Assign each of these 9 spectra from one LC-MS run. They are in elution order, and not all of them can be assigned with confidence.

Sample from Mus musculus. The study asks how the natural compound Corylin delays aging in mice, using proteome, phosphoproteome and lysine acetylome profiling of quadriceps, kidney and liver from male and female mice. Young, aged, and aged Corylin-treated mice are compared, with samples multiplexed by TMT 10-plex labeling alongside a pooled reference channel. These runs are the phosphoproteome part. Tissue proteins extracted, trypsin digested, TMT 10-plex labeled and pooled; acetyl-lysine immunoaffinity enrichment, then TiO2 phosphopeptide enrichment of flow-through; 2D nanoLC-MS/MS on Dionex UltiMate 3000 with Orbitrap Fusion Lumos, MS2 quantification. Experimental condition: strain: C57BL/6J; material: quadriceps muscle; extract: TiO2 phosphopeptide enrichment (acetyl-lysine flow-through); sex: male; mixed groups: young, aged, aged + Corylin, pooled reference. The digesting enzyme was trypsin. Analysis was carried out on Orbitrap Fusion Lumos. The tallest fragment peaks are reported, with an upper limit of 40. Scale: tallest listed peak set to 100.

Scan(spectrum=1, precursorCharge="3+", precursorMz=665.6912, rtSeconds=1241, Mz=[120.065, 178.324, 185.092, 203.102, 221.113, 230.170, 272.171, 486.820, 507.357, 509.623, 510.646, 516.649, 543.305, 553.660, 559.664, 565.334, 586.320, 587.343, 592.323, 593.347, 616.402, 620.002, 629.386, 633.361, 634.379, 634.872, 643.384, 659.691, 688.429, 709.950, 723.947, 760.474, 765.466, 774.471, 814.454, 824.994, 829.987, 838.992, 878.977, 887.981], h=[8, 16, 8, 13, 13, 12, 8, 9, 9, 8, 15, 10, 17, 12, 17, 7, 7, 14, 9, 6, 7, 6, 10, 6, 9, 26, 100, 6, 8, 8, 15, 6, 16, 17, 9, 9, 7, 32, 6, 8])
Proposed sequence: [TMT6plex]-K[TMT6plex]K[TMT6plex]S[Phospho]TSSSATETT (low) or [TMT6plex]-K[TMT6plex]K[TMT6plex]STSSS[Phospho]ATETT (very low) or [TMT6plex]-K[TMT6plex]K[TMT6plex]STS[Phospho]SSATETT (very low) or [TMT6plex]-K[TMT6plex]K[TMT6plex]STSS[Phospho]SATETT (very low)
The peaks do not settle the modification site.
Ion assignments for the first candidate:
120.065 → y1
203.102 → y2-H2O
221.113 → y2
230.170 → intact tag
507.357 → b3-H3PO4 2+
659.691 → precursor-H2O 3+
688.429 → b7-H3PO4 2+
723.947 → b8-H3PO4 2+
774.471 → b9-H3PO4 2+
814.454 → b9-H2O 2+
838.992 → b10-H3PO4 2+
878.977 → b10-H2O 2+
887.981 → b10 2+

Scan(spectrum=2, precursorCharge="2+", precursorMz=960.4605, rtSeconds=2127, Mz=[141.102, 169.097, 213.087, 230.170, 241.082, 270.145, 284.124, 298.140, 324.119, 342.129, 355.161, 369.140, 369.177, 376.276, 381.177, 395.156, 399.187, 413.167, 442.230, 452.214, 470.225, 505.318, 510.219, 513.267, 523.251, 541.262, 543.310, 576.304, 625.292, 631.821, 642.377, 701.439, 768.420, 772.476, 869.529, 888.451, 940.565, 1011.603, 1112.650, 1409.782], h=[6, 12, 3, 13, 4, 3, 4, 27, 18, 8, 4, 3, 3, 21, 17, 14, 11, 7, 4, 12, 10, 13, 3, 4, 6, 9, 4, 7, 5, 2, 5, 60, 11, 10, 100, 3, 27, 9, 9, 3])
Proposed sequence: [Acetyl]-S[Phospho]ETAPAETAAPAPVEK[TMT6plex] (moderate) or [Acetyl]-SET[Phospho]APAETAAPAPVEK[TMT6plex] (very low)
The peaks do not settle the modification site.
Ion assignments for the first candidate:
141.102 → internal AP-CO
169.097 → internal AP
230.170 → intact tag
241.082 → b2-H3PO4
270.145 → internal TAP
298.140 → internal PAE
342.129 → b3-H3PO4
369.177 → internal APAE
376.276 → y1
399.187 → internal ETAP
413.167 → b4-H3PO4
470.225 → internal PAETA
505.318 → y2
510.219 → b5-H3PO4
541.262 → internal PAETAA
701.439 → y4
772.476 → y5
869.529 → y6
940.565 → y7
1011.603 → y8
1112.650 → y9
1409.782 → y12

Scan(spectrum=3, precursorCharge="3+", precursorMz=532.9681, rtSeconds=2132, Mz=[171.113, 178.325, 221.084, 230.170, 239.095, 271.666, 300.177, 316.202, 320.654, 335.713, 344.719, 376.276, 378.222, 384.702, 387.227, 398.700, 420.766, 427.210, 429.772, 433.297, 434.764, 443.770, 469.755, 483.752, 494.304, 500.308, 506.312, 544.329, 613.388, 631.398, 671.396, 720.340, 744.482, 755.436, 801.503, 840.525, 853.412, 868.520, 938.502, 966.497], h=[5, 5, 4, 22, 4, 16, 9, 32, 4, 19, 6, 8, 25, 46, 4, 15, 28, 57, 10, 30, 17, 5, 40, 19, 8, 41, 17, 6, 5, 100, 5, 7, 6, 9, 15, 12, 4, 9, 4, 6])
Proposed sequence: [TMT6plex]-RSS[Phospho]GVGLPTGK[TMT6plex] (low) or [TMT6plex]-RS[Phospho]SGVGLPTGK[TMT6plex] (low)
The peaks do not settle the modification site.
Ion assignments for the first candidate:
171.113 → internal GL
230.170 → intact tag
271.666 → b3-H3PO4 2+
300.177 → b4-H3PO4 2+
316.202 → y4 2+
320.654 → b3 2+
376.276 → y1
378.222 → b6-H3PO4 2+
398.700 → b5 2+
427.210 → b6 2+
433.297 → y2
434.764 → b7-H3PO4 2+
483.752 → b7 2+
500.308 → precursor-H3PO4 3+
613.388 → y4-H2O
631.398 → y4
744.482 → y5
755.436 → b6-H3PO4
801.503 → y6
853.412 → b6
868.520 → b7-H3PO4
938.502 → a7
966.497 → b7

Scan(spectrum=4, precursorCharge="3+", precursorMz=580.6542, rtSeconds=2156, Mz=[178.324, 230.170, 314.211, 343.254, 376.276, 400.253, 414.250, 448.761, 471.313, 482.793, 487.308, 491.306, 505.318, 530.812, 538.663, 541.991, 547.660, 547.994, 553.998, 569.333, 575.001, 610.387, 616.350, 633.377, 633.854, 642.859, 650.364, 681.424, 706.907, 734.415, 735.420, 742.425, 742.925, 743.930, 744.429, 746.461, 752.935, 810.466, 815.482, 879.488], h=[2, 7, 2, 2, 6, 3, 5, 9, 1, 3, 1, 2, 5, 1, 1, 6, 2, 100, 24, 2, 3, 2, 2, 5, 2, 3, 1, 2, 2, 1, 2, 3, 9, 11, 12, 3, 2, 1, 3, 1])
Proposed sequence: [TMT6plex]-LQRAES[Phospho]LQEK[TMT6plex] (very high)
Chemical formula: C66[13C]8H129N18[15N]2O25P
Calculated mass: 1738.9384 Da
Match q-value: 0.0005
Ion assignments:
230.170 → intact tag
314.211 → b3 2+
343.254 → b1
376.276 → y1
414.250 → b5 2+
448.761 → b6-H3PO4 2+
471.313 → b2
487.308 → y2-H2O
505.318 → y2
547.994 → precursor-H3PO4 3+
569.333 → b8-H3PO4 2+
610.387 → b3-NH3
616.350 → y3-NH3
633.377 → y3
633.854 → b9-H3PO4 2+
650.364 → y9-H3PO4 2+
681.424 → b4-NH3
746.461 → y4
810.466 → b5-NH3
815.482 → y5-H3PO4

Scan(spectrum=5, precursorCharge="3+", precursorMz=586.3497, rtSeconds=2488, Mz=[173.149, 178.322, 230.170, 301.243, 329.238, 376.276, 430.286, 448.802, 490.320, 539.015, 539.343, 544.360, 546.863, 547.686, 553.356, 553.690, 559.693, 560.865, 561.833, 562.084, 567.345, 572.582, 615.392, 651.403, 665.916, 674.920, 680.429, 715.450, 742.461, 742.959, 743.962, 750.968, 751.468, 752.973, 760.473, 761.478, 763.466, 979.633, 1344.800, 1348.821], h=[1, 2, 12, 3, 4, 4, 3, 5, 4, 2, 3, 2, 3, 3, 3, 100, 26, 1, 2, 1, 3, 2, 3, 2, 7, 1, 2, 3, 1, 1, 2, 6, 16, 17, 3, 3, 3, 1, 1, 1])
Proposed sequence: [TMT6plex]-VTHLT[Phospho]K[TMT6plex]YK[TMT6plex] (very high)
Chemical formula: C70[13C]12H137N15[15N]3O21P
Calculated mass: 1756.0257 Da
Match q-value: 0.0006
Ion assignments:
230.170 → intact tag
301.243 → a1
329.238 → b1
376.276 → y1
430.286 → b2
448.802 → y3 2+
490.320 → y4-H3PO4 2+
539.343 → y2
546.863 → y5-H3PO4 2+
553.690 → precursor-H3PO4 3+
560.865 → b6-H3PO4 2+
567.345 → b3
615.392 → y6-H3PO4 2+
665.916 → y7-H3PO4 2+
680.429 → b4
763.466 → b5-H3PO4
979.633 → y4-H3PO4

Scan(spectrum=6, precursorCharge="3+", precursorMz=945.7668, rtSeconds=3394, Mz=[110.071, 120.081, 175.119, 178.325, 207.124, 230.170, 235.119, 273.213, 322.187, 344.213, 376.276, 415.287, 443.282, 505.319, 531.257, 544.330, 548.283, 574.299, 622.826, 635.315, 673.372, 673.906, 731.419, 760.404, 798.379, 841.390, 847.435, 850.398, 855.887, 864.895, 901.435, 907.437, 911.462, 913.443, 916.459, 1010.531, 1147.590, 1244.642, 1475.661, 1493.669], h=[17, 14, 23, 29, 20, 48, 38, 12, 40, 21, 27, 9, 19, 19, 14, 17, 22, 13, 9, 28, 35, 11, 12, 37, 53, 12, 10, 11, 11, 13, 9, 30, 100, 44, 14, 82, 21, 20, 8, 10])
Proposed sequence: [TMT6plex]-NVTESSS[Phospho]FSGGDNPHVLYSPEFR (moderate) or [TMT6plex]-NVTESSSFS[Phospho]GGDNPHVLYSPEFR (very low)
The peaks do not settle the modification site.
Ion assignments for the first candidate:
110.071 → imm(H)
120.081 → imm(F)
175.119 → y1
207.124 → internal PH-CO
230.170 → intact tag
235.119 → internal PH
322.187 → y2
344.213 → b1
415.287 → a2
443.282 → b2
531.257 → y4-NH3
544.330 → b3
548.283 → y4
574.299 → y9 2+
622.826 → y10 2+
635.315 → y5
673.372 → b4
760.404 → b5
798.379 → y6
847.435 → b6
911.462 → y7
916.459 → b7-H3PO4
1010.531 → y8
1147.590 → y9
1244.642 → y10
1493.669 → b13-H3PO4

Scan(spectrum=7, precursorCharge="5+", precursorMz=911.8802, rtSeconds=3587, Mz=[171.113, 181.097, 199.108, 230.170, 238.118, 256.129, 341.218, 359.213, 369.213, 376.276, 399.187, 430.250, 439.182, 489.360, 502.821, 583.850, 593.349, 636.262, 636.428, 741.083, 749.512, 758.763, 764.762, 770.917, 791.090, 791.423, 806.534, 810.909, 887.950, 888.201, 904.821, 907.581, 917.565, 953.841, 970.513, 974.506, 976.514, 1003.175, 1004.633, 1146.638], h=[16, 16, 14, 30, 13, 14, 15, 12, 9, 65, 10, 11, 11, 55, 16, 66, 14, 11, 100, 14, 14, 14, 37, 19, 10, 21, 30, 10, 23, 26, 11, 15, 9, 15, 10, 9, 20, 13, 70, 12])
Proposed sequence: [TMT6plex]-EAPAK[TMT6plex]QT[Phospho]PEEPPK[TMT6plex]EAPPEDQSPTAEEPTGIFLK[TMT6plex] (high)
Chemical formula: C189[13C]16H325N42[15N]4O67P
Calculated mass: 4554.3594 Da
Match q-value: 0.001
Ion assignments:
171.113 → internal GI
181.097 → internal PT-H2O
199.108 → internal PT
230.170 → intact tag
238.118 → internal PTG-H2O
256.129 → internal PTG
359.213 → b1
369.213 → internal PTGI
376.276 → y1
399.187 → internal PTAE
430.250 → b2
439.182 → internal PPED
489.360 → y2
502.821 → y7 2+
583.850 → b7-H3PO4 2+
636.428 → y3
749.512 → y4
791.090 → b15 3+
791.423 → b15 3+ isotope
806.534 → y5
907.581 → y6
1004.633 → y7

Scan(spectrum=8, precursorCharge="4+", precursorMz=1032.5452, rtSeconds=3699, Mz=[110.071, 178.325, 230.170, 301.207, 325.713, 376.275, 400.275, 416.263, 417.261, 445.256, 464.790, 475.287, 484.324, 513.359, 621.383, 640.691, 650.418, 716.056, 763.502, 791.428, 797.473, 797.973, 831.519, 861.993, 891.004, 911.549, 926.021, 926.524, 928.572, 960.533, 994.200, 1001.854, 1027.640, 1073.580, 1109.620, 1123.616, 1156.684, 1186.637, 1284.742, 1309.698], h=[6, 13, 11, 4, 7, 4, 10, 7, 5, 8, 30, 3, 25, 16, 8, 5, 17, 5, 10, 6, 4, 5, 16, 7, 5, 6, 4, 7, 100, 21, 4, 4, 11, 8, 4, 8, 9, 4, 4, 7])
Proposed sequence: [TMT6plex]-AVLHIGEEGTK[TMT6plex]EGAS[Phospho]PEVGSLDQQEVPPLHPVIR (high)
Chemical formula: C173[13C]8H295N46[15N]2O59P
Calculated mass: 4126.1506 Da
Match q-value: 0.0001
Ion assignments:
110.071 → imm(H)
230.170 → intact tag
301.207 → b1
325.713 → b4 2+
400.275 → b2
416.263 → y7 2+
445.256 → internal PPLH
464.790 → y8 2+
475.287 → b7 2+
484.324 → y4
513.359 → b3
621.383 → y5
650.418 → b4
763.502 → b5
797.473 → b11 2+
797.973 → b11 2+ isotope
831.519 → y7
861.993 → b12 2+
911.549 → y8-NH3
926.021 → b14 2+
926.524 → b14 2+ isotope
928.572 → y8
960.533 → b15-H3PO4 2+
1027.640 → y9
1073.580 → b17-H3PO4 2+
1156.684 → y10
1284.742 → y11

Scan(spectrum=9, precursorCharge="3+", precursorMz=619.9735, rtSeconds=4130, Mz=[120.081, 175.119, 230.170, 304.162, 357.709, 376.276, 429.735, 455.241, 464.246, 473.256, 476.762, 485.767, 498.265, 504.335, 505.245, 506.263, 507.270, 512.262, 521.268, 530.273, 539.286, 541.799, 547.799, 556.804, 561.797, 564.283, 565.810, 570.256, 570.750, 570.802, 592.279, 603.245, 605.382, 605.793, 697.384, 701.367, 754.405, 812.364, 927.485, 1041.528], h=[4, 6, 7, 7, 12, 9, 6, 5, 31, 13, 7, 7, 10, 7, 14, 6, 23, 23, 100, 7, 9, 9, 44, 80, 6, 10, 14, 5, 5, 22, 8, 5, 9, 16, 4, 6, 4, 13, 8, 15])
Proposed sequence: [TMT6plex]-VC[Methylthio]NYGLT[Phospho]FTQK[TMT6plex] (moderate) or [TMT6plex]-VC[Methylthio]NY[Phospho]GLTFTQK[TMT6plex] (very low)
The peaks do not settle the modification site.
Ion assignments for the first candidate:
120.081 → imm(F)
230.170 → intact tag
376.276 → y1
504.335 → y2
564.283 → a3
592.279 → b3
605.382 → y3
812.364 → b5